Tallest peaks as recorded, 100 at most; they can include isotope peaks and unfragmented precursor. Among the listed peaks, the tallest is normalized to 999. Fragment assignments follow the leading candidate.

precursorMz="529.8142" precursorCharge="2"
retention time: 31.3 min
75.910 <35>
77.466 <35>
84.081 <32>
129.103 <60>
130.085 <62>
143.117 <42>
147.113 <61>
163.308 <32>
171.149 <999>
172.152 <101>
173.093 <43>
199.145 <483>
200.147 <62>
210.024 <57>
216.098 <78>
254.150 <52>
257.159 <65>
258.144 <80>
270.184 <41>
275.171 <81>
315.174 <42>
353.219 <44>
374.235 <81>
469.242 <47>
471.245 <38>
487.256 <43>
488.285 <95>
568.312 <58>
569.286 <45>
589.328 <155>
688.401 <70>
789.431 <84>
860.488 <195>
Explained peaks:
  84.081 imm K-NH3
  129.103 y(1)-H2O
  130.085 y(1)-NH3
  147.113 y(1)
  171.149 a(2)
  172.152 a(2) M+1
  173.093 int. AT
  199.145 b(2)
  200.147 b(2) M+1
  216.098 int. TN
  257.159 y(2)-H2O
  258.144 y(2)-NH3
  270.184 b(3)
  275.171 y(2)
  353.219 b(4)-H2O
  374.235 y(3)
  488.285 y(4)
  589.328 y(5)
  688.401 y(6)
  789.431 y(7)
  860.488 y(8)
Assignment: VVATVTNVQK [99%]
Monoisotopic mass: 1057.6132 Da
Matched intensity: 85%
Backbone bonds with an ion: 8 of 9
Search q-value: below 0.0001
Taxon: Streptococcus pneumoniae
Observed mass: 1057.614 Da

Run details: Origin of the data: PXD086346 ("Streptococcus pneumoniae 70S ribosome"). Sample from Streptococcus pneumoniae TIGR4. Conditions of this sample: strain: TIGR4; material: purified 70S ribosome; extract: in-gel trypsin digest, three gel slices. Proteolysis: trypsin. Mass spectrometer used: Q Exactive HF.